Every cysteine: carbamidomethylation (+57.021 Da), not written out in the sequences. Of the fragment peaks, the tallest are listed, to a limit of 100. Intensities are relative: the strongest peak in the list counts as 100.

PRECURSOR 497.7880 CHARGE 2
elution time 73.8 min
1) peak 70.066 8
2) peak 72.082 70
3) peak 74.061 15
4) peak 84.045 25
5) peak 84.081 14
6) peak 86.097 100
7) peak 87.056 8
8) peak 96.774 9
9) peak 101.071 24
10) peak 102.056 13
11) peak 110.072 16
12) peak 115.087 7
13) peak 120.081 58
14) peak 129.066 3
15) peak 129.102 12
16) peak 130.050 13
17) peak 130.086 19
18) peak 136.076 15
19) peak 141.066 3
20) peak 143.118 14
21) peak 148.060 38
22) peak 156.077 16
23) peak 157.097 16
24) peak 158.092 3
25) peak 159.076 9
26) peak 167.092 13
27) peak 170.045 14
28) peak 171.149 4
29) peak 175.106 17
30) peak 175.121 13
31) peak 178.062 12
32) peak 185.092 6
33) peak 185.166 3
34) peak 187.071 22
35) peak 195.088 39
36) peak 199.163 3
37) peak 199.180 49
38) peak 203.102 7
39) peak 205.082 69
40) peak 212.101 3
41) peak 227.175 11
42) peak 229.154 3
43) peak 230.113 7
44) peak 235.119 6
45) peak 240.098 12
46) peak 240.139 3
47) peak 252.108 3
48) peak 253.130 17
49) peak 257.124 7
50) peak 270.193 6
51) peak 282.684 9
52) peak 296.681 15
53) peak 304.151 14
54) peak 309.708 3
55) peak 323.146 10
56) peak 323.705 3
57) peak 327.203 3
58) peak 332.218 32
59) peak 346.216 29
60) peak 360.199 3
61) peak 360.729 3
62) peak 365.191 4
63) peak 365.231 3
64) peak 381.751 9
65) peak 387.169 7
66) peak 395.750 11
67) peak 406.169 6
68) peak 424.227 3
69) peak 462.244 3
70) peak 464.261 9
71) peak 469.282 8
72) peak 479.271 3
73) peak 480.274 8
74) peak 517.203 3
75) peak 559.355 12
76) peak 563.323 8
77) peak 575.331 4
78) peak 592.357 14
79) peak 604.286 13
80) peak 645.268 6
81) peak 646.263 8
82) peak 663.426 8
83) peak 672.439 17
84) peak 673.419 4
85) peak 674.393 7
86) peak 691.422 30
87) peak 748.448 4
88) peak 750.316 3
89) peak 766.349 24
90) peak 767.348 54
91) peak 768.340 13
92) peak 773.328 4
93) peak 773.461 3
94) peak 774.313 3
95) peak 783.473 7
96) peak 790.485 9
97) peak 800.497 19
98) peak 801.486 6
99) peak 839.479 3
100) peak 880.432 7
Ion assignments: y1 = 148.060, y2 = 205.082, y3 = 304.151, b3 = 365.231, b4 = 479.271, b4++ = 240.139, b5 = 592.357, b5++ = 296.681, b6 = 691.422, b6++ = 346.216, b7 = 790.485, b7++ = 395.750, y1-H2O = 130.050, y2-H2O = 187.071, b4-NH3 = 462.244, b5-NH3 = 575.331, b6-H2O = 673.419, b6-NH3 = 674.393, b7-NH3 = 773.461, a6 = 663.426, int. NLV = 327.203, int. HNL = 365.191, int. VHNL = 464.261, imm V = 72.082, imm E-H2O = 84.045, imm K-NH3 = 84.081, imm L/I = 86.097, imm N = 87.056, imm E = 102.056, imm H = 110.072
Top hit: KVHNLVVGE
Assignment confidence: 99%
Runners-up: none
Intensity explained: 41% | Cleavage: one end was not made by the enzyme | Order not shown by the fragments: K1-H3

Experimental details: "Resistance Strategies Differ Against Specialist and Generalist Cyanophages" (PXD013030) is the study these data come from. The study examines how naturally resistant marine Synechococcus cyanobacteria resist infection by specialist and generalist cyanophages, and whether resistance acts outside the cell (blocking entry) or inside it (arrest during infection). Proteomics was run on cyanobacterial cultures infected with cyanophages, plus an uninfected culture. Conditions of this sample: organism: Synechococcus; treatment: cyanophage infection. Enzymatic digestion was performed using trypsin. The mass spectrometer used was Q Exactive, with HCD as the fragmentation method.